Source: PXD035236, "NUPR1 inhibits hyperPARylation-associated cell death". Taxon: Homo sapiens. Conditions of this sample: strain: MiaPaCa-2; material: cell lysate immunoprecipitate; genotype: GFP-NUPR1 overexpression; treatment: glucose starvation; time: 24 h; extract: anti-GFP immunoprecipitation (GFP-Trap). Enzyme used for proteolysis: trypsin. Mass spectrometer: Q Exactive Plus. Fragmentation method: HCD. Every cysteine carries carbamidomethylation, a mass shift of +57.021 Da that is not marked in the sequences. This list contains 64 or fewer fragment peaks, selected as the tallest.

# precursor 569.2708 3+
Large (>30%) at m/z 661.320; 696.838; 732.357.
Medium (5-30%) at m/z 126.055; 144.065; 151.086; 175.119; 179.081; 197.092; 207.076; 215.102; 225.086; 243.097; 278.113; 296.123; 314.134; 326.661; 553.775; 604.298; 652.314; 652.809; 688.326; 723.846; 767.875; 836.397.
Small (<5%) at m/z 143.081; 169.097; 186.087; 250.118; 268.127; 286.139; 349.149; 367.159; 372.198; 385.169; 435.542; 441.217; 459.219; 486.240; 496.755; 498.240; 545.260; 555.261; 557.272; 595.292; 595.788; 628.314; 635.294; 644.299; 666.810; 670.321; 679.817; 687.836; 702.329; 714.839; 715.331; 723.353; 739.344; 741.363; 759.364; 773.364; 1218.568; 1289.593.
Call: [+42.0106]-EAAANTNRPSPGGHER
P(correct): 0.85
Molecular formula: C68H108N26O26 | Calculated mass: 1704.7928 Da | Mass error: -1.3 ppm | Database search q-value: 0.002 | Species: Homo sapiens | Order not fixed by the main ion series: H14-E15
Explained peaks: AA internal 143.081; a1 144.065; y1 175.119; AN internal 186.087; a2 215.102; b2-H2O 225.086; b2 243.097; a3 286.139; b3-H2O 296.123; b3 314.134; y6(2+) 326.661; b4-H2O 367.159; TNR internal 372.198; b4 385.169; y3 441.217; NTNR internal 486.240; y9(2+) 496.755; y4 498.240; y10-NH3(2+) 545.260; y10(2+) 553.775; y5 555.261; y11-H2O(2+) 595.292; y11(2+) 604.298; y6-NH3 635.294; y6 652.314; y12-NH3(2+) 652.809; y12(2+) 661.320; y13-H2O(2+) 687.836; y13-NH3(2+) 688.326; y13(2+) 696.838; y14-H2O(2+) 723.353; y14-NH3(2+) 723.846; y14(2+) 732.357; y7 739.344; y15-NH3(2+) 759.364; y15(2+) 767.875; y8 836.397